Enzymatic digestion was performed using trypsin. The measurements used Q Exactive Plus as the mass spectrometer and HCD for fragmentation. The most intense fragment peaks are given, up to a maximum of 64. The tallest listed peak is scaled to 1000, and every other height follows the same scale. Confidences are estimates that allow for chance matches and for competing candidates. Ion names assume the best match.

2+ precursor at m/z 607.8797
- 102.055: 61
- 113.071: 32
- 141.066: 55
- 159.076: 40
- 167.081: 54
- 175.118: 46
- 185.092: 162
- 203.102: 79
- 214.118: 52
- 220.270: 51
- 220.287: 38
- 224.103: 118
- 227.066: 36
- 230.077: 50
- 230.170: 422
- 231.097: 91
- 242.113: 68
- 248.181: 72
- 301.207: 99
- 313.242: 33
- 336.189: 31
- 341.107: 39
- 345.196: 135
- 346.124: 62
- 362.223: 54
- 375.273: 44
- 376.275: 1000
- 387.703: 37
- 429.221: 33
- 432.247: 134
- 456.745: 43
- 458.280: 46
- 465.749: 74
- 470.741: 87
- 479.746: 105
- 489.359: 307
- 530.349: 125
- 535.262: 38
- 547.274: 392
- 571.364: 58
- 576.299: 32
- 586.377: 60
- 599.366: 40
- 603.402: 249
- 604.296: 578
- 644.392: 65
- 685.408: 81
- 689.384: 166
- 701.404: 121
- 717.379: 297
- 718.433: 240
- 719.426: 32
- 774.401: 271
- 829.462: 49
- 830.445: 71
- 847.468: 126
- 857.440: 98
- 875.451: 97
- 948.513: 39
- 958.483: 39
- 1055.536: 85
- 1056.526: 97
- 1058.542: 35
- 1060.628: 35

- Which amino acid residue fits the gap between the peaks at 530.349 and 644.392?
  Difference 114.043, in line with asparagine (N) (residue mass 114.043).

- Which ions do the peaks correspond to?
  y(1) +K[+229.1629] = 376.275; y(3) +PG = 530.349; y(4) +N = 644.392; b(1) +[+229.1629]-D = 345.196; b(2) +L = 458.280; b(3) +L = 571.364; b(4) +N = 685.408; p-NH3^2 = 599.366; intact tag = 230.170

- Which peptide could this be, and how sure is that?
  [+229.1629]-DLLNPGK[+229.1629]
Assignment confidence: fairly confident
Not ruled out: none in contention

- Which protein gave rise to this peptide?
  FAD-binding protein (E8L03_07500, A0ABX6NEQ8), residues 448 to 454 (other genes whose proteins hold it: 1).

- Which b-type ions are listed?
  b1, b2, b3 and b4.